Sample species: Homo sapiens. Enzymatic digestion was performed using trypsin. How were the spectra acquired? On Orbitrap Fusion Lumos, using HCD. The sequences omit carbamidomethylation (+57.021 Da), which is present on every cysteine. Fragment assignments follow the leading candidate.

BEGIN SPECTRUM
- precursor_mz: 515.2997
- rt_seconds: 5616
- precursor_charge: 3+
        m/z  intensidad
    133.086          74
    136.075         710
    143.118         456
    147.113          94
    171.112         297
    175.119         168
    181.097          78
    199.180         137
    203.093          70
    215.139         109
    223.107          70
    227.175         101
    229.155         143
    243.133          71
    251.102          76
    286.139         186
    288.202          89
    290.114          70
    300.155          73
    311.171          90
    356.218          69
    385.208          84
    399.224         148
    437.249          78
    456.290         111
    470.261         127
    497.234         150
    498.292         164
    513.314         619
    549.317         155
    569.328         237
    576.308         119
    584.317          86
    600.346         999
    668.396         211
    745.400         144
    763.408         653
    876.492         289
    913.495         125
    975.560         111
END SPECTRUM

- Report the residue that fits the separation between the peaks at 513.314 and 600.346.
  A gap of 87.032 fits serine (S), residue mass 87.032.

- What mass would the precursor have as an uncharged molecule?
  First m/z − 1.00728, then × 3: 1542.877 Da.

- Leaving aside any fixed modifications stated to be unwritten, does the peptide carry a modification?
  Modifications to report: none.

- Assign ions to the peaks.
  136.08 (imm(Y)), 143.12 (a2), 171.11 (b2), 223.11 (internal YS-28), 229.16 (y2), 251.10 (internal YS), 286.14 (internal GEV), 300.16 (internal LGE), 385.21 (internal GEVV), 399.22 (internal VLGE), 456.29 (y4), 470.26 (b5), 513.31 (y5), 569.33 (b6), 600.35 (y6), 668.40 (b7), 745.40 (y7-18), 763.41 (y7), 876.49 (y8), 975.56 (y9)

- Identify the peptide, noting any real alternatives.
  1) AVLGEVVLYSGARPL (99%)

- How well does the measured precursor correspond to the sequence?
  Theoretical m/z 515.2996; mass error +0.2 ppm.

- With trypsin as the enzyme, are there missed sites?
  Count: 0.

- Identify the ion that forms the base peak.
  The peak at m/z 600.346 comes from y6, that is, the last 6 residues (SGARPL), charge 1+.